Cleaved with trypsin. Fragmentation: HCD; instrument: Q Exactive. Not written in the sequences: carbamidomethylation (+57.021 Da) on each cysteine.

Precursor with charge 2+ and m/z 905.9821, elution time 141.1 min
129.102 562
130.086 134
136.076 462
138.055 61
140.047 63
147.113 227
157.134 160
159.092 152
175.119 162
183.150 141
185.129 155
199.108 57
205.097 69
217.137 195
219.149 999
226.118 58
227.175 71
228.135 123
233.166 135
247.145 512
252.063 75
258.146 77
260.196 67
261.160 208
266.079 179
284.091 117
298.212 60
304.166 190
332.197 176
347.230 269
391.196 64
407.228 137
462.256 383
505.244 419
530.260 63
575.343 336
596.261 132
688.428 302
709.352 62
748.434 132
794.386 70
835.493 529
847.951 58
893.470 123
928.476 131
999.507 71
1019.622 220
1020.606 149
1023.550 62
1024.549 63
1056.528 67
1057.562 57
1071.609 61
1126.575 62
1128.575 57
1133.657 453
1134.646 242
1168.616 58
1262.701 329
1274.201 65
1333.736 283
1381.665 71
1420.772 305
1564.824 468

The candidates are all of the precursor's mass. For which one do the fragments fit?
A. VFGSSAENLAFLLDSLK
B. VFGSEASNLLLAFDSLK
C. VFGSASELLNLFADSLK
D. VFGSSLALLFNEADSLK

Select A (VFGSSAENLAFLLDSLK). Ion types: b and y; matched: 16 for A, 11 for B, 11 for C and 10 for D.

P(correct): 99%
Fragment assignments:
  219.149 a2
  129.102 y1-18
  835.493 y7
  247.145 b2
  1564.824 y15
  1133.657 y10
  462.256 y4
  575.343 y5
  1262.701 y11
  1420.772 y13
  688.428 y6
  1333.736 y12
  347.230 y3
  147.113 y1
  1019.622 y9
  261.160 FL internal
  304.166 b3
  332.197 LAF internal
  157.134 LA-28 internal
  185.129 LA internal
  233.166 FL-28 internal
  130.086 y1-17
  228.135 NL internal
  227.175 LL internal
  205.097 FG internal
  260.196 y2
  391.196 b4